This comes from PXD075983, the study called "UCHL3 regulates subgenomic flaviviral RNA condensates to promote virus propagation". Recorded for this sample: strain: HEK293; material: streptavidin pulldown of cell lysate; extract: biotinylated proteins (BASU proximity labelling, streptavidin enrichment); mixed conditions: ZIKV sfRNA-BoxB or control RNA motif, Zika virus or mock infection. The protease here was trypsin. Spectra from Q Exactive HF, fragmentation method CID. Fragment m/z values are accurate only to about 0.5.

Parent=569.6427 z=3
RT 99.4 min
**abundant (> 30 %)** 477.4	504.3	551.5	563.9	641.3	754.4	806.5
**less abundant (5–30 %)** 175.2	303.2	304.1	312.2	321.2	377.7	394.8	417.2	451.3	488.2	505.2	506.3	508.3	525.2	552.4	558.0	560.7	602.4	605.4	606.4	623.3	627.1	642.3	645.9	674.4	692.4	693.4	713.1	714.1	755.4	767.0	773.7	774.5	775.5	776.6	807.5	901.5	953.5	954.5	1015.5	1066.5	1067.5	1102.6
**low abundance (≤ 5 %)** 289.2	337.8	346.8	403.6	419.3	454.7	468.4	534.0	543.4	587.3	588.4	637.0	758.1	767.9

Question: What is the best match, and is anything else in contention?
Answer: [TMTpro]-NSVSNFLHSLER
Reliability: secure, 99%
Competing matches: none

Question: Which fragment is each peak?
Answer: 175.2 (y(1)), 304.1 (y(2)), 417.2 (y(3)), 504.3 (y(4)), 641.3 (y(5)), 321.2 (y(5)(2+)), 754.4 (y(6)), 377.7 (y(6)(2+)), 901.5 (y(7)), 451.3 (y(7)(2+)), 1015.5 (y(8)), 508.3 (y(8)(2+)), 1102.6 (y(9)), 551.5 (y(9)(2+)), 419.3 (b(1)), 506.3 (b(2)), 605.4 (b(3)), 692.4 (b(4)), 806.5 (b(5)), 953.5 (b(6)), 477.4 (b(6)(2+)), 1066.5 (b(7)), 602.4 (b(8)(2+)), 645.9 (b(9)(2+)), 767.0 (b(11)(2+)), 623.3 (y(5)-H2O), 488.2 (b(2)-H2O), 587.3 (b(3)-H2O), 588.4 (b(3)-NH3), 674.4 (b(4)-H2O), 468.4 (b(6)-H2O(2+)), 563.9 (p-H2O(3+)), 505.2 (y(4) 13C), 606.4 (b(3) 13C), 642.3 (y(5) 13C), 755.4 (y(6) 13C), 807.5 (b(5) 13C), 954.5 (b(6) 13C), 1067.5 (b(7) 13C)

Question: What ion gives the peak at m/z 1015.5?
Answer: m/z 1015.5, ion y(8), the last 8 residues (NFLHSLER), charge 1+.

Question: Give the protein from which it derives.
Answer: Acetyl-CoA carboxylase 1 (ACACA, Q13085), residues 646 to 657.

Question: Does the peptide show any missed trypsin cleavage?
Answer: Missed cleavages: none.